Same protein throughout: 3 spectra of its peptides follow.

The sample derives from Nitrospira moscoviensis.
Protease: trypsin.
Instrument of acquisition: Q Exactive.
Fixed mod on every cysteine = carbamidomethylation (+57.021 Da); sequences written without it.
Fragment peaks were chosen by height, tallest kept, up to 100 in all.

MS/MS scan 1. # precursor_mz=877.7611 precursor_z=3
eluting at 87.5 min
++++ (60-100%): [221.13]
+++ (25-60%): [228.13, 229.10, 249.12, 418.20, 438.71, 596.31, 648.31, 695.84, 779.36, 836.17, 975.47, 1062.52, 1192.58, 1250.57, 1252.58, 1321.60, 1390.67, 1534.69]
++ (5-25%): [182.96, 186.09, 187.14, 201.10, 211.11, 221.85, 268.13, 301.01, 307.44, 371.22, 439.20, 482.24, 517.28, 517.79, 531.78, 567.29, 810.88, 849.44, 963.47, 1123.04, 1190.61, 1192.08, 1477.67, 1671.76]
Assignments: y3+ at 418.20; y4+ at 517.28; y5+ at 648.31; y6+ at 779.36; y7++ at 438.71; y8+ at 975.47; y9+ at 1062.52; y11+ at 1250.57; y12+ at 1321.60; y14+ at 1477.67; y15+ at 1534.69; y16+ at 1671.76; y23++ at 1192.08; b2+ at 249.12; a2+ at 221.13; int(PM-CO) at 201.10; int(VQ) at 228.13; int(PM) at 229.10; y23++ M+1 at 1192.58
Leading candidate: FTPSTLLAEHGGVAGMSVPMMVQDR (prob. 99%)

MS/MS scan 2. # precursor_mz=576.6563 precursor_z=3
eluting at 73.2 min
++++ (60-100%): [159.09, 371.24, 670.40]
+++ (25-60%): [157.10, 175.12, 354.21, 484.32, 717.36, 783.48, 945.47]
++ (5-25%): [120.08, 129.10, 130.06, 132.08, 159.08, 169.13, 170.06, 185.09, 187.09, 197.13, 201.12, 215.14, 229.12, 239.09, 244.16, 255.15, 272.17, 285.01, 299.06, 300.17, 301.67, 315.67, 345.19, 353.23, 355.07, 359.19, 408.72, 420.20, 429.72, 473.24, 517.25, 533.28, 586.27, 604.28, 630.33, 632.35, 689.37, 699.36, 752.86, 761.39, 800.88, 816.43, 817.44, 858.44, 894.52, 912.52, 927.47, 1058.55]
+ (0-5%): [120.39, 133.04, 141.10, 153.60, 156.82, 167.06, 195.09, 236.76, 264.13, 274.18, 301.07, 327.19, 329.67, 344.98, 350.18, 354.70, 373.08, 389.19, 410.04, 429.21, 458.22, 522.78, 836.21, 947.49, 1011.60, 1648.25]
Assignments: y1+ at 175.12; y2+ at 274.18; y3+ at 371.24; y4+ at 484.32; y5+ at 670.40; y6+ at 783.48; y7+ at 912.52; y8+ at 1011.60; b2+ at 185.09; b7+ at 604.28; b8+ at 717.36; b8++ at 359.19; b9+ at 816.43; b9++ at 408.72; b10+ at 945.47; b10++ at 473.24; b11+ at 1058.55; y3-H2O+ at 353.23; y3-NH3+ at 354.21; y5-NH3++ at 327.19; y7-H2O+ at 894.52; b3-H2O+ at 264.13; b5-H2O+ at 458.22; b7-H2O+ at 586.27; b8-H2O+ at 699.36; b8-H2O++ at 350.18; b10-H2O+ at 927.47; a2+ at 157.10; a8+ at 689.37; int(PV-CO) at 169.13; int(GH) at 195.09; int(PV) at 197.13; int(VE-CO) at 201.12; int(VE) at 229.12; int(IW-CO) at 272.17; int(IW) at 300.17; int(PGHGA) at 420.20; int(EIW) at 429.21; int(PPGHGA) at 517.25; int(PGHGAI) at 533.28; W immonium at 159.09
Leading candidate: SPPGHGAIVEIWLPVR (prob. 99%)

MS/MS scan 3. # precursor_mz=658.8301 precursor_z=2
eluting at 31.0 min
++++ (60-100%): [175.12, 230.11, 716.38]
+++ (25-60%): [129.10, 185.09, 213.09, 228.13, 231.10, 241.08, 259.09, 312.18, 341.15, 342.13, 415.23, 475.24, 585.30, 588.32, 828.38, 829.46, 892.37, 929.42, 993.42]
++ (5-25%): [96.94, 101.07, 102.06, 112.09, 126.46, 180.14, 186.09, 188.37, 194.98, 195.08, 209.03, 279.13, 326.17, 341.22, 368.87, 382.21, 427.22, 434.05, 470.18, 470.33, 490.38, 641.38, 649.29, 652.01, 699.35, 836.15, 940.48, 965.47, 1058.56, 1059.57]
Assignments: y1+ at 175.12; y2+ at 312.18; y3+ at 475.24; y4+ at 588.32; y5+ at 716.38; y6+ at 829.46; y6++ at 415.23; y8+ at 1058.56; b2+ at 259.09; y5-NH3+ at 699.35; y9-H2O++ at 585.30; b2-H2O+ at 241.08; b3-H2O+ at 342.13; b4-H2O+ at 470.18; a1+ at 102.06; a2+ at 231.10; int(TQ) at 230.11; Q immonium at 101.07; R-NH3 immonium at 112.09; y8+ M+1 at 1059.57
Leading candidate: EETQIQLYHR (prob. 99%)

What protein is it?
histidine kinase (NITMOv2_3002, A0A0K2GFP7).

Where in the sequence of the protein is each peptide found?
FTPSTLLAEHGGVAGMSVPMMVQDR (248-272), EETQIQLYHR (312-321), SPPGHGAIVEIWLPVR (649-664).

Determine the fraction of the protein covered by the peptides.
In residues: 51 of 667, or 8%.